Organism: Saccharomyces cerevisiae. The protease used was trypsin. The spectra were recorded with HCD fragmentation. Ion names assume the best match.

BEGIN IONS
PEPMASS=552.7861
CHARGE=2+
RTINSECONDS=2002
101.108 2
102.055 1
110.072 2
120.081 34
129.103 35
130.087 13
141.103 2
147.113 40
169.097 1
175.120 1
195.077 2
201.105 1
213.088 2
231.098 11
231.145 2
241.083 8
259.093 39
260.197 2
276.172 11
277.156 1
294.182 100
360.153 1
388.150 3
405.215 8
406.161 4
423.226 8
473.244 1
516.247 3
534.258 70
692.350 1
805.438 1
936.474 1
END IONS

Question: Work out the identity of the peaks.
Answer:
- K immonium, 101.108
- y1-H2O, 129.103
- y1-NH3, 130.087
- a2, 141.103
- y1, 147.113
- b2, 169.097
- y2, 260.197
- y6, 692.350
- y7, 805.438
- y8, 936.474

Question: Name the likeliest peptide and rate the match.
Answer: {"APMLTTDN[+0.9840]LK": 0.90}

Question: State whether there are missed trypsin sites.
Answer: No missed cleavages.

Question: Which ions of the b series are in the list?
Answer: b2.

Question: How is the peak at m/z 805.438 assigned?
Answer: m/z 805.438 is due to y7, that is, the last 7 residues (LTTDNLK), charge 1+.